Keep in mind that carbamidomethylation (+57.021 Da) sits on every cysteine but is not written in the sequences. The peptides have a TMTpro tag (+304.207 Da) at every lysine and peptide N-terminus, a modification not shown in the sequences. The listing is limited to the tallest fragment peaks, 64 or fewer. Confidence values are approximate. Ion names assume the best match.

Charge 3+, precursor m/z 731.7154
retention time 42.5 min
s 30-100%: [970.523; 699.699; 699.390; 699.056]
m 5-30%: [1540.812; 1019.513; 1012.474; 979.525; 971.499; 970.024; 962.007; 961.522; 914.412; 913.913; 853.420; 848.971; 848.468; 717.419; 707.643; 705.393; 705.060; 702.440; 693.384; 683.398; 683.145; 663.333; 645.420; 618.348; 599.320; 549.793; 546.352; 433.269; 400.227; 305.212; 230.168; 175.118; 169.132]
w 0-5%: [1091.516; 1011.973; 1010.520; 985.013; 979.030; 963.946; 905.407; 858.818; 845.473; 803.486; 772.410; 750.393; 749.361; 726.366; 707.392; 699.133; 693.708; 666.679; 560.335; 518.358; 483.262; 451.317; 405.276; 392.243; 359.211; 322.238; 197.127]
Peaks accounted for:
y1 +R: 175.118
y3 +PQ: 400.227
b1 +Q: 433.269
b3 +AN: 618.348
b4 +V: 717.419
b5 +Q: 845.473
y4-H3PO4: 483.262
b12-H3PO4 2+: 848.468
a1: 405.276
prec-H3PO4 3+: 699.056
tag ion: 305.212
prec-H3PO4 3+ isotope: 699.390
b12-H3PO4 2+ isotope: 848.971
Leading candidate: QANVQIQEIQRT(+79.97)PQR
Conf.: very strong
Close rivals: none
Modifications: phosphorylation on T12; Intensity explained: 40%; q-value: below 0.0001; From protein: LINE-1 retrotransposable element ORF1 protein (L1RE1, Q9UN81); Protein positions: 192-206; Organism: Homo sapiens; Measured neutral mass: 2192.124 Da; Order not shown by the fragments: A2-N3, I6-T12, P13-Q14

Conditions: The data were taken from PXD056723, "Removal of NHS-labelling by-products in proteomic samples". The study covers Homo sapiens and Bos taurus. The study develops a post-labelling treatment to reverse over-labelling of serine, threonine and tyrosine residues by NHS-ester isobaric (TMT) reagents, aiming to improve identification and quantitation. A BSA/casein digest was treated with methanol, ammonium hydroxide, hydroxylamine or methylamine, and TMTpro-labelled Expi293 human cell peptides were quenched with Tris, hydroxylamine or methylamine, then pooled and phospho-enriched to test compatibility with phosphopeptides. Conditions of this sample: strain: Expi293; material: cell line tryptic peptides; treatment: pooled quench conditions; extract: phosphopeptide enriched (Zr IMAC); pooled channels: Tris, hydroxylamine, methylamine quench. The proteins were cleaved with trypsin. Mass spectrometer Orbitrap Ascend, fragmentation HCD.